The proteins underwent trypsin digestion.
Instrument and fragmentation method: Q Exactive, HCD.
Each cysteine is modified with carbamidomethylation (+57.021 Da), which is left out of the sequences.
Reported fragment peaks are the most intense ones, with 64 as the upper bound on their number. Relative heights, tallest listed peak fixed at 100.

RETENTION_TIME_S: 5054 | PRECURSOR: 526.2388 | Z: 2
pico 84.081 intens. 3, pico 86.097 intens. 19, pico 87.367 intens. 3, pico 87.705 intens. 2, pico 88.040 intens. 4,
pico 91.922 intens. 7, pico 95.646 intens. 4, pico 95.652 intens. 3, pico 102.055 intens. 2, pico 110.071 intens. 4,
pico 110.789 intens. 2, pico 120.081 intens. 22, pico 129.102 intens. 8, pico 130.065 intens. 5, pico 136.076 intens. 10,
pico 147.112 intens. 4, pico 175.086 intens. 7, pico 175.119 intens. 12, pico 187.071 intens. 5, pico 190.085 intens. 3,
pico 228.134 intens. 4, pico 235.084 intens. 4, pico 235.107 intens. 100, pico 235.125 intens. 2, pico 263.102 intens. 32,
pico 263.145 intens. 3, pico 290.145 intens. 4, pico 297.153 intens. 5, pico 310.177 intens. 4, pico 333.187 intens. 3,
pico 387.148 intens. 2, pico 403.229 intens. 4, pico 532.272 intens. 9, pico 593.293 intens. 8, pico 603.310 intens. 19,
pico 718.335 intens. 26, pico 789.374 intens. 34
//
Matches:
1) DFADAQ[Deamidated]LDR (0.99)
Mods: deamidation on Q6; Formula: C44H66N12O18; Calculated monoisotopic mass: 1050.4618 Da; Share of listed intensity explained: 74%; Cleavages seen: 7 of 8; Neutral mass: 1050.463 Da; Stretches of unproven order: D1-F2
Peak assignments: 175.119 (y1 +R), 290.145 (y2 +D), 403.229 (y3 +L), 532.272 (y4 +Q[Deamidated]), 603.310 (y5 +A), 718.335 (y6 +D), 789.374 (y7 +A), 263.102 (b2 +DF), 88.040 (a1), 235.107 (a2), 187.071 (internal AD), 387.148 (internal ADAQ[Deamidated]), 86.097 (immonium L/I), 120.081 (immonium F)